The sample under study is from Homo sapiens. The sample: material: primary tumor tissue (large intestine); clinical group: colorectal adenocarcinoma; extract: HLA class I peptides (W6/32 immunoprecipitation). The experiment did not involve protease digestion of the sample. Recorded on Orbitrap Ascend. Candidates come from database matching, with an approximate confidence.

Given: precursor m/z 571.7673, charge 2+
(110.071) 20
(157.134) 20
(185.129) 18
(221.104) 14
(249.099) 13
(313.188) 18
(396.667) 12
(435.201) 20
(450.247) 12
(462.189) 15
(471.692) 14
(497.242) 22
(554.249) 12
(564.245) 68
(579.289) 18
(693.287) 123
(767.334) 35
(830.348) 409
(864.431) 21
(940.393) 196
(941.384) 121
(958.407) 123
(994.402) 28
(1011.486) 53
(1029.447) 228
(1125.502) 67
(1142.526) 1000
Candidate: IAQHEEREM, very high
Modified residues: none | Elemental formula: C46H75N15O17S | Calculated monoisotopic mass: 1141.5186 Da | Mass error: +1.3 ppm | Share of listed intensity explained: 90% | Protein's organism: Homo sapiens | Order not shown by the fragments: none
Assignments:
110.071: H immonium
157.134: a2
185.129: b2
313.188: b3
435.201: y3
450.247: b4
497.242: b8(2+)
564.245: y4
579.289: b5
693.287: y5
830.348: y6
864.431: b7
940.393: y7-H2O
941.384: y7-NH3
958.407: y7
1029.447: y8
1142.526: prec